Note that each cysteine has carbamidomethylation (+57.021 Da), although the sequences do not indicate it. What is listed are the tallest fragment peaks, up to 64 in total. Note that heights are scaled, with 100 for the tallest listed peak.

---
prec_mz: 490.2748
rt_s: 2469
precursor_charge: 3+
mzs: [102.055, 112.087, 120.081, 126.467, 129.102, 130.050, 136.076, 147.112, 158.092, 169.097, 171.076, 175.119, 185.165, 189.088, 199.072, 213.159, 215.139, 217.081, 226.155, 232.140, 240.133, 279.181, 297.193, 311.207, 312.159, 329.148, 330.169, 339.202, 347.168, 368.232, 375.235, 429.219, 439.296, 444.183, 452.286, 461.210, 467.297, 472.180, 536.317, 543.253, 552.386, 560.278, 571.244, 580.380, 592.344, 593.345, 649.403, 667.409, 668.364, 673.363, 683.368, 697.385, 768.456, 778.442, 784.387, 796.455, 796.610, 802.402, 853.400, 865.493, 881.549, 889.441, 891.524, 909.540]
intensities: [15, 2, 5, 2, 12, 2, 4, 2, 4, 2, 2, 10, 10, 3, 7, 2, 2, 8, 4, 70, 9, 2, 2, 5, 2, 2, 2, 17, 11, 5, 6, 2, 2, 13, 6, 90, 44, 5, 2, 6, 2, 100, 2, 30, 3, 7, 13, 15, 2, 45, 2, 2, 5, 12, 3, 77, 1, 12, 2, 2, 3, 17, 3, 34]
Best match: KPAAVISELVNDGR
Confidence: 99%
Monoisotopic mass: 1467.8045 Da | Mass error: -1.3 ppm | Backbone bonds with an ion: 12 of 13 | Protein's organism: Sordaria macrospora | Measured neutral mass: 1467.803 Da
Peak identities:
175.119 y1
232.140 y2
347.168 y3
461.210 y4
560.278 y5
673.363 y6
802.402 y7
889.441 y8
226.155 b2
297.193 b3
368.232 b4
467.297 b5
580.380 b6
667.409 b7
796.455 b8
909.540 b9
158.092 y1-NH3
444.183 y4-NH3
543.253 y5-NH3
784.387 y7-H2O
279.181 b3-H2O
649.403 b7-H2O
778.442 b8-H2O
891.524 b9-H2O
552.386 a6
768.456 a8
881.549 a9
169.097 PA internal
185.165 VI-CO internal
189.088 SE-CO internal
199.072 SE-H2O internal
213.159 VI internal
217.081 SE internal
240.133 PAA internal
329.148 VND internal
339.202 PAAV internal
452.286 PAAVI internal
102.055 imm E
112.087 imm R-NH3

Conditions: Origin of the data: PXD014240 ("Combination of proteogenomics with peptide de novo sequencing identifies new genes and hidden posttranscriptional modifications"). Sample source (organism): Sordaria macrospora. Enzymatic digestion was performed using trypsin.